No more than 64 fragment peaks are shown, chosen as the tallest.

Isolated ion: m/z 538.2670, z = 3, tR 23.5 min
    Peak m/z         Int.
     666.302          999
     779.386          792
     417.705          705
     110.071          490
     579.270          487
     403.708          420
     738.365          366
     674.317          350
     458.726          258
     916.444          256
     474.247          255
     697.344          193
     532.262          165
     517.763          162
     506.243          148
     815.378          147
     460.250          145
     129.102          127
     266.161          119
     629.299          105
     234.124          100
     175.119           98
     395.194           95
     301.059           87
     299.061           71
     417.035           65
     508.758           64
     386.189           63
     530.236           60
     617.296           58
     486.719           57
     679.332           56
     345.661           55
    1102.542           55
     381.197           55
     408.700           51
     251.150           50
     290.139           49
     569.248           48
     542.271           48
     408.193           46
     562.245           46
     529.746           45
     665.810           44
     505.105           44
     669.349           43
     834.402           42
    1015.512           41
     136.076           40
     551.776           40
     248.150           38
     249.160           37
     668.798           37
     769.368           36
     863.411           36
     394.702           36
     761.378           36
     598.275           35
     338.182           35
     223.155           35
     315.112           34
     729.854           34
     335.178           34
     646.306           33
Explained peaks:
- 175.12: y1 +R
- 579.27: y4 +PC(+57.02)F
- 290.14: y4^2
- 666.30: y5 +S
- 779.39: y6 +L
- 916.44: y7 +H
- 458.73: y7^2
- 1015.51: y8 +V
- 1102.54: y9 +S
- 551.78: y9^2
- 617.30: y10^2 +M
- 674.32: y11^2 +N
- 738.37: y12^2 +K
- 266.16: b2 +HK
- 598.28: b5 +NMS
- 697.34: b6 +V
- 834.40: b7 +H
- 417.71: b7^2
- 474.25: b8^2 +L
- 517.76: b9^2 +S
- 646.31: b11^2 +PC(+57.02)
- 562.25: y4-NH3
- 761.38: y6-H2O
- 665.81: y11-NH3^2
- 729.85: y12-NH3^2
- 248.15: b2-H2O
- 679.33: b6-H2O
- 408.70: b7-H2O^2
- 508.76: b9-H2O^2
- 669.35: a6
- 532.26: parent-H2O^3
- 223.16: int(HL-CO)
- 251.15: int(HL)
- 338.18: int(HLS)
- 110.07: immonium H
First choice: HKNMSVHLSPC(+57.02)FR
Assignment confidence: 99%
PTMs: carbamidomethylation on C11
Molecular formula: C69H109N23O18S2
Monoisotopic mass: 1611.7762 Da
Error: +1.8 ppm
Backbone bonds with an ion: 11 of 12
Protein: Small ribosomal subunit protein uS17 (RPS11, P62280)
Position in protein: 106-118
Organism: Homo sapiens
Neutral mass: 1611.779 Da

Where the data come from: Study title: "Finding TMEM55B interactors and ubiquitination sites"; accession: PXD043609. The specimen is from Homo sapiens. Conditions of this sample: strain: U2OS; material: cells; genotype: overexpression of TMEM55B-GFP; extract: GFP immunoprecipitation, gel bands. Digestion of the proteins employed trypsin. Which instrument and fragmentation? Orbitrap Fusion Lumos and HCD.